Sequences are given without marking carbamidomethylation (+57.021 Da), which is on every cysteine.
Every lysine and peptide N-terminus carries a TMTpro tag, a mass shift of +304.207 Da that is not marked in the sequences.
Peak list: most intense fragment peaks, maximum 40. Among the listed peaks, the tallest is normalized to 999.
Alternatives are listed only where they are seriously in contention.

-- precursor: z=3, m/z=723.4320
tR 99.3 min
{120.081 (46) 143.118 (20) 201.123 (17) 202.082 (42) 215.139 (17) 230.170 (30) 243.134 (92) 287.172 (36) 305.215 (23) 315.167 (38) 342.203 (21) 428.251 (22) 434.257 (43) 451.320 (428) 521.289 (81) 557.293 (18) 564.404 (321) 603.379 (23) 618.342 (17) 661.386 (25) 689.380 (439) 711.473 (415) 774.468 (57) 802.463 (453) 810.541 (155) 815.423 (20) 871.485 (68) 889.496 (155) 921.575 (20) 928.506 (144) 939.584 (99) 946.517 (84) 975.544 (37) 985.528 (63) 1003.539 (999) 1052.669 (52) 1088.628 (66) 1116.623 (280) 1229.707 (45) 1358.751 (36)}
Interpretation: ESPAISGGILEVFIK
Certainty: very strong, 99%
Molecular formula: C88[13C]14H168N18[15N]4O28; Theoretical neutral mass: 2167.2750 Da; Explained intensity: 97%; Backbone bonds with an ion: 14 of 14; Taxon: Rattus norvegicus; Measured neutral mass: 2167.274 Da; Order not fixed by the main ion series: none
Peak identities: 451.320 (y1); 564.404 (y2); 711.473 (y3); 810.541 (y4); 939.584 (y5); 1052.669 (y6); 434.257 (b1); 521.289 (b2); 618.342 (b3); 689.380 (b4); 802.463 (b5); 889.496 (b6); 946.517 (b7); 1003.539 (b8); 1116.623 (b9); 1229.707 (b10); 1358.751 (b11); 921.575 (y5-H2O); 603.379 (y8-NH3++); 871.485 (b6-H2O); 928.506 (b7-H2O); 985.528 (b8-H2O); 661.386 (a4); 774.468 (a5); 975.544 (a8); 1088.628 (a9); 201.123 (internal IS); 202.082 (internal SGG); 215.139 (internal LE-CO); 243.134 (internal LE); 315.167 (internal ISGG); 342.203 (internal LEV); 120.081 (Imm-F); 305.215 (cleaved tag)

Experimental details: Sampled organism(s): Rattus norvegicus. The sample: material: hippocampus; time: young adult (8 weeks old at start); tmt mix: ethanol gavage and water gavage rats; fraction: 11. Digest: trypsin. Recorded on Q Exactive HF.